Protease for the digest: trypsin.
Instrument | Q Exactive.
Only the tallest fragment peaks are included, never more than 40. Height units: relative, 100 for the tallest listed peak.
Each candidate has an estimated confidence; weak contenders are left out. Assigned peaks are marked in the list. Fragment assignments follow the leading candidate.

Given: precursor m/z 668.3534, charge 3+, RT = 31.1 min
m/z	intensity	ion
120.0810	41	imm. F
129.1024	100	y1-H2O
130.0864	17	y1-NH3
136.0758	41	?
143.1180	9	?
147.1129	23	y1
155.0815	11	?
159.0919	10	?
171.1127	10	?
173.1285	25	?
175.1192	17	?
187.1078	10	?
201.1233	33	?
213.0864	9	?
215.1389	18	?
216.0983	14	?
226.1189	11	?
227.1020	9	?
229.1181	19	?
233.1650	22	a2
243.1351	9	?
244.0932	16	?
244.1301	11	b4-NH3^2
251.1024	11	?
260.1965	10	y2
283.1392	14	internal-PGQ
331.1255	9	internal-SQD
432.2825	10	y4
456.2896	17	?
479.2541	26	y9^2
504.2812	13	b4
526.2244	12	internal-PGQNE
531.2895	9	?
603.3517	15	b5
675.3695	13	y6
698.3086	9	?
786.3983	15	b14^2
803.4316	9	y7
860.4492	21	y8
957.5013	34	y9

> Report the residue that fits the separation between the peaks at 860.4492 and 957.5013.
Delta = 97.0521; match: proline (P) (residue mass 97.0528).

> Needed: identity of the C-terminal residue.
K, that is, lysine.

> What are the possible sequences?
IFKDVLSQDPGQNETAIK
P(correct): 99%

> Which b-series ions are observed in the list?
b4, b5 and b14.

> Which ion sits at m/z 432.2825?
The peak at m/z 432.2825 is the ion y4, which here means the last 4 residues (TAIK), charge 1+.